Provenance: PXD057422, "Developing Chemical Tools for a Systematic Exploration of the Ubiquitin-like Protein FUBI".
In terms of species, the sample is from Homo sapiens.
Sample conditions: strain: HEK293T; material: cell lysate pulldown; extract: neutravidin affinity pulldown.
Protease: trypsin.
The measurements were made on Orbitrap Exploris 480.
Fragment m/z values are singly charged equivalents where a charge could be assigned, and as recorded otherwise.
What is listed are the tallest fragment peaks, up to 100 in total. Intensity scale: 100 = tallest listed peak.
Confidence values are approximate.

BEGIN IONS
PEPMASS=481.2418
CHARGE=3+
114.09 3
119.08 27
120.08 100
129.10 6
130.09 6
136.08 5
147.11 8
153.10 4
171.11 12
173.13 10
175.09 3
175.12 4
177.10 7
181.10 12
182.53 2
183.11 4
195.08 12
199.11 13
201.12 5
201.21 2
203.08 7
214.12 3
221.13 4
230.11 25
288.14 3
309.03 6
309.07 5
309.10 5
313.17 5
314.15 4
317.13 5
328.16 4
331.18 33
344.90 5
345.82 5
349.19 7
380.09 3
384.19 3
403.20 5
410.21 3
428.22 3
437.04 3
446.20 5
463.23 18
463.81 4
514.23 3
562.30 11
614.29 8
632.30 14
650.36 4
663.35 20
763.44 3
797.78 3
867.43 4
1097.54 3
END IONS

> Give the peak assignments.
120.08 = immonium F, 129.10 = y1-H2O, 130.09 = y1-NH3, 147.11 = y1, 171.11 = int. PT-CO, 173.13 = int. TV-CO, 181.10 = int. PT-H2O, 183.11 = int. TV-H2O, 199.11 = int. PT, 201.12 = int. TV, 214.12 = int. VN, 230.11 = b2, 317.13 = int. NW[+15.9949], 331.18 = y2-H2O, 349.19 = y2, 403.20 = int. PTFG, 410.21 = b4-H2O, 428.22 = b4, 446.20 = y3-NH3, 463.23 = y3, 562.30 = y4, 614.29 = b6-H2O, 632.30 = b6, 663.35 = y5, 867.43 = y7, 1097.54 = y9-H2O

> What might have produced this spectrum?
TQPTFGFTVNW[+15.9949]K
Confidence: fairly high
Not ruled out: none in contention

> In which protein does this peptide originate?
Avidin (AVD, P02701, Gallus gallus), residues 84 to 95.

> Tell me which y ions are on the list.
y1, y2, y3, y4, y5 and y7.